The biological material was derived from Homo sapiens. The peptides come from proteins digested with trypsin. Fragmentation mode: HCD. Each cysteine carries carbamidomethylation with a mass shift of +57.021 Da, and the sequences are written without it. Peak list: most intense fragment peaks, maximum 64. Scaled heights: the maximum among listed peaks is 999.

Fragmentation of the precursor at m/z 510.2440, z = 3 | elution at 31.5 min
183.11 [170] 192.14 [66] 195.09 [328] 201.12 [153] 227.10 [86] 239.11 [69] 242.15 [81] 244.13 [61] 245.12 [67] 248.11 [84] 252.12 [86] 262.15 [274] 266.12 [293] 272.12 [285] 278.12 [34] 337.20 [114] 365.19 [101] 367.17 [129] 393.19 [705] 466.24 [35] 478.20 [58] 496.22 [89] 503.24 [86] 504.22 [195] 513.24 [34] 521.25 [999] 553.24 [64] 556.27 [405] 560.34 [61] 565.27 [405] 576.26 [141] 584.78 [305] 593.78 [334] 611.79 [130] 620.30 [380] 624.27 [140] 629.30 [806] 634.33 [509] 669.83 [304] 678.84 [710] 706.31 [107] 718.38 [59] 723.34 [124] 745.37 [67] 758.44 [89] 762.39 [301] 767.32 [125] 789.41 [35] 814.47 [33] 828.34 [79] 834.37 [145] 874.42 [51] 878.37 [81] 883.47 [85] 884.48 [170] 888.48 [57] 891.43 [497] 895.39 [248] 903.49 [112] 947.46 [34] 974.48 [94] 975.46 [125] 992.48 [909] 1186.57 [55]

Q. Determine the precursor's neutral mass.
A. 1527.710 Da, obtained as 3 × (m/z − 1.00728).

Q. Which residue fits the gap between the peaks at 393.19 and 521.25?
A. The difference is 128.06, which corresponds to glutamine (Q), residue mass 128.06.

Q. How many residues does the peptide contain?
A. Residues: 13.

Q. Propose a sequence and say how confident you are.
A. [Carbamyl]-EVAGHTEQLQMSR (very high)

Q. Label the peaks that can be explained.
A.
- 521.25: y(4)
- 992.48: y(8)
- 629.30: y(11)(2+)
- 678.84: y(12)(2+)
- 393.19: y(3)
- 634.33: y(5)
- 891.43: y(7)
- 556.27: y(9)-H2O(2+)
- 565.27: y(9)(2+)
- 620.30: y(11)-H2O(2+)
- 593.78: y(10)(2+)
- 195.09: internal-GH
- 584.78: y(10)-H2O(2+)
- 669.83: y(12)-H2O(2+)
- 762.39: y(6)
- 266.12: internal-AGH
- 272.12: b(2)
- 262.15: y(2)
- 895.39: b(8)
- 504.22: y(4)-NH3
- 367.17: internal-AGHT
- 975.46: y(8)-NH3
- 365.19: internal-VAGH
- 974.48: y(8)-H2O
- 496.22: internal-HTEQ
- 503.24: y(4)-H2O
- 252.12: y(4)-H2O(2+)
- 878.37: b(8)-NH3
- 242.15: internal-QL
- 239.11: internal-HT
- 745.37: y(6)-NH3
- 245.12: y(2)-NH3
- 244.13: a(2)
- 1186.57: y(10)